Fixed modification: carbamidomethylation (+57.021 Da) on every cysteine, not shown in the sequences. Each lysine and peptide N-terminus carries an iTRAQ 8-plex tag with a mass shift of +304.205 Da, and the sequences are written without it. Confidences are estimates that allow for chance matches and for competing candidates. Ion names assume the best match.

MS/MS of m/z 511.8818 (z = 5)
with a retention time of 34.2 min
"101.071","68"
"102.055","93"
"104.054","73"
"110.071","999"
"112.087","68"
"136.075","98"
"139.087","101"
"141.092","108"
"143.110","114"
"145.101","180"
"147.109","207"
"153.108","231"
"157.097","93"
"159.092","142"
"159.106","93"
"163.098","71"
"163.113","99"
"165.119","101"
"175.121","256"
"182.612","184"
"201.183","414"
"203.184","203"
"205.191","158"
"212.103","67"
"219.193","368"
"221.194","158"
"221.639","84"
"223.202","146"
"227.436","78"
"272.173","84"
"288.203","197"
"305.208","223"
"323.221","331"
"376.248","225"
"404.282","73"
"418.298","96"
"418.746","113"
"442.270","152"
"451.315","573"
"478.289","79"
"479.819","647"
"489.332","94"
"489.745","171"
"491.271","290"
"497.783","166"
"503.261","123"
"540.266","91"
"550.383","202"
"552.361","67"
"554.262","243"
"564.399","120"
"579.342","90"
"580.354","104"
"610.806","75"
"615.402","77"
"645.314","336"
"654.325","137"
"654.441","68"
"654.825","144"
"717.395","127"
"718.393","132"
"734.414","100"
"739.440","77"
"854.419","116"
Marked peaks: imm. E = 102.055; imm. R-NH3 = 112.087; b1 = 376.248; y1 = 451.315; b6²⁺ = 489.745; b2 = 491.271; int PPPPN = 503.261; y2 = 550.383; b7²⁺ = 554.262; b8²⁺ = 610.806; b9-H2O²⁺ = 645.314; b9²⁺ = 654.325; b9²⁺ M+1 = 654.825; b4-NH3 = 717.395; b4 = 734.414
Sequence: ADSREDEISPPPPNPVVK
Certainty: very high, 99%
Molecular formula: C98[13C]14H183N29[15N]2O36 | Precursor mass error: -4.9 ppm | Intensity explained: 26% | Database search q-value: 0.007 | Order not fixed by the main ion series: S3-R4, E5-D6, P10-V16

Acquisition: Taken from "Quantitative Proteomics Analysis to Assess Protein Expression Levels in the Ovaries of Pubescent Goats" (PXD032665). The sample under study is from Capra hircus. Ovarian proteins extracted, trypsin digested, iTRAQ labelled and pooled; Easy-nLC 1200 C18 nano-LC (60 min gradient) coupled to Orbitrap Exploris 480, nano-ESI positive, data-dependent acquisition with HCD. Conditions of this sample: strain: Anhui white goat; material: ovary; itraq mix: prepubertal and pubertal ovaries. Cleavage enzyme: trypsin.